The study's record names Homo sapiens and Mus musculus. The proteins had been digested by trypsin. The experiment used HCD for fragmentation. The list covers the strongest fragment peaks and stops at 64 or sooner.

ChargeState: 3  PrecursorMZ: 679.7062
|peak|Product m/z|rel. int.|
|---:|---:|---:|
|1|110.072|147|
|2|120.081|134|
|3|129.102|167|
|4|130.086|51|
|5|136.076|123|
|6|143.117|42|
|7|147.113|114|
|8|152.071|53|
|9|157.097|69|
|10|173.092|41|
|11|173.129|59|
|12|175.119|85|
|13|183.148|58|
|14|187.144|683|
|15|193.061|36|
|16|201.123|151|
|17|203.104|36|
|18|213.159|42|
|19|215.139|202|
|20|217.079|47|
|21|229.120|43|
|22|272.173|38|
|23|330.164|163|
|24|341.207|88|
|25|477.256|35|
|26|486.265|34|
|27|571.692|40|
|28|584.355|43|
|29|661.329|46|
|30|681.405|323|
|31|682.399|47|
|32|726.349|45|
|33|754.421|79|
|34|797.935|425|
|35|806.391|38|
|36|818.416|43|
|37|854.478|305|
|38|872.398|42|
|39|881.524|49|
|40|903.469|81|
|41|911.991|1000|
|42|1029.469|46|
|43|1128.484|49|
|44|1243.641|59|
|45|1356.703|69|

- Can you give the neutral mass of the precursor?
  The expression (m/z − 1.00728) × 3 evaluates to 2036.097 Da.

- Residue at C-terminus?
  It is arginine (R).

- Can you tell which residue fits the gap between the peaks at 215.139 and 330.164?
  Difference 115.025, in line with aspartate (D) (residue mass 115.027).

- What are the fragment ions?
  175.119,y1
272.173,y2
584.355,y5
681.405,y6
341.207,y6++
881.524,y8
754.421,y13++
797.935,y14++
854.478,y15++
911.991,y16++
215.139,b2
330.164,b3
1243.641,b11
1356.703,b12
903.469,y16-NH3++
818.416,b15-NH3++
187.144,a2
173.129,internal IS-CO
201.123,internal IS
229.120,internal LD
486.265,internal RLES

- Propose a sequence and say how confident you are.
  TLDISNNRLESLPAQLPR [very high]

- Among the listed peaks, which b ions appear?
  b2, b3, b11 and b12.